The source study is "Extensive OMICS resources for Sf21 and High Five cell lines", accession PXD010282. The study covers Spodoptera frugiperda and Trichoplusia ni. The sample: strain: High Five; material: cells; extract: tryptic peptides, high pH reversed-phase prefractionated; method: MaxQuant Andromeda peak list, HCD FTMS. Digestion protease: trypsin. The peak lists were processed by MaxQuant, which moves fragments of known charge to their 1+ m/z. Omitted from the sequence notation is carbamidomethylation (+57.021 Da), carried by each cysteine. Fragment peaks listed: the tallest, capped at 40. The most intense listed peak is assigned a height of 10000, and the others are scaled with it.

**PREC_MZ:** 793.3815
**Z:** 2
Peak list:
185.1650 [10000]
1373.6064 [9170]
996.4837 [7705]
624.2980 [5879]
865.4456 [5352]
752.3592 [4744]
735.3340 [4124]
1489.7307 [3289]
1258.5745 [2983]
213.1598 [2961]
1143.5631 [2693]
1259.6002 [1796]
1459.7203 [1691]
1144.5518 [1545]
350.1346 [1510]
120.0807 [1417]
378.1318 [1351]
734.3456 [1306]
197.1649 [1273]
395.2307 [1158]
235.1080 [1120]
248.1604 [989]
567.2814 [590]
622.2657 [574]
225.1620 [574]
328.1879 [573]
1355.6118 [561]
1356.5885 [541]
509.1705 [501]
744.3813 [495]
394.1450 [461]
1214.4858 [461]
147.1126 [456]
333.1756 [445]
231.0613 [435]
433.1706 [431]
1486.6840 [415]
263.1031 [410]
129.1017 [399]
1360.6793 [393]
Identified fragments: a2+ at 185.1650 | y12+ at 1373.6064 | y9+ at 996.4837 | y6+ at 624.2980 | y8+ at 865.4456 | y7+ at 752.3592 | y7-NH3+ at 735.3340 | y11+ at 1258.5745 | b2+ at 213.1598 | y10+ at 1143.5631 | imm F at 120.0807 | internal-DN[Deamidated]F at 378.1318 | y7-H2O+ at 734.3456 | y3+ at 395.2307 | internal-N[Deamidated]F-CO at 235.1080 | y2+ at 248.1604 | y5+ at 567.2814 | b3+ at 328.1879 | y12-H2O+ at 1355.6118 | y12-NH3+ at 1356.5885 | internal-DN[Deamidated]FM at 509.1705 | internal-N[Deamidated]FM at 394.1450 | y1+ at 147.1126 | internal-DN[Deamidated] at 231.0613 | y13+ at 1486.6840 | internal-N[Deamidated]F at 263.1031 | y1-H2O+ at 129.1017
Peptide matches:
- VIDN[Deamidated]FMIQGGDFTK (0.98)
Elemental formula: C71H108N16O23S
Mass error: -0.6 ppm
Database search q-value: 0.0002
Stretches of unproven order: G10-D11